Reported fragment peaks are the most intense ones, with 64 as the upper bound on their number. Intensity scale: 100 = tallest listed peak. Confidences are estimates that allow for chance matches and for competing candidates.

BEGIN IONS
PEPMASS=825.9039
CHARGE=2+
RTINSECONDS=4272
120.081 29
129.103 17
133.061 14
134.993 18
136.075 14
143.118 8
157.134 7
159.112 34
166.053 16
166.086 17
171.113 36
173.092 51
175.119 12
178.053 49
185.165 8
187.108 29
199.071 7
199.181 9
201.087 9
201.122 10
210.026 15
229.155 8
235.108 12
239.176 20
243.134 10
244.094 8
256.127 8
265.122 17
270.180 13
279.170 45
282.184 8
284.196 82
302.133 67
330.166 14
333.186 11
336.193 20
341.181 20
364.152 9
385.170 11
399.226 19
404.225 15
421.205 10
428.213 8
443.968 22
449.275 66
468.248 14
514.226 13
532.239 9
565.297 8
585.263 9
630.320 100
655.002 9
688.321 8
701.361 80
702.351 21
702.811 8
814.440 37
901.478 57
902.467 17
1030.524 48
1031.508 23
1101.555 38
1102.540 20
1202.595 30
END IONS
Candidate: SVDFTAESLAPEAASR
P(correct): 99%
PTMs: none
Chemical formula: C70H111N19O27
Theoretical neutral mass: 1649.7897 Da
Precursor error: +2.2 ppm
Matched intensity: 47%
Cleavages seen: 12 of 15
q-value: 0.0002
Source protein: Glycine cleavage system P protein (AXG93_1062s1130, A0A176W5Y8)
Protein's organism: Marchantia polymorpha
Measured neutral mass: 1649.793 Da
Residues the ladder does not order: S1-V2, P11-E12, A14-S15
Peaks accounted for:
ion	m/z
imm. F	120.08
a2	159.11
TA internal	173.09
y1	175.12
b2	187.11
AE internal	201.09
SL internal	201.12
b3	302.13
ESL internal	330.17
y3	333.19
DFT internal	364.15
y4	404.23
b5-H2O	532.24
y6	630.32
y7	701.36
y8	814.44
y9	901.48
y10	1030.52
y11	1101.56
y12	1202.60

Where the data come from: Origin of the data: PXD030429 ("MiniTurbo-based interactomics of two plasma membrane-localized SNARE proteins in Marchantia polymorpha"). The specimen is from Marchantia polymorpha. Streptavidin or Myc-Trap pulldown, on-bead trypsin digestion, stage-tip desalting; nanoLC C18 (EASY-nLC) coupled to Q Exactive (Plus), DDA Top10/Top15 HCD. The sample was digested using trypsin. Acquisition: HCD on Q Exactive.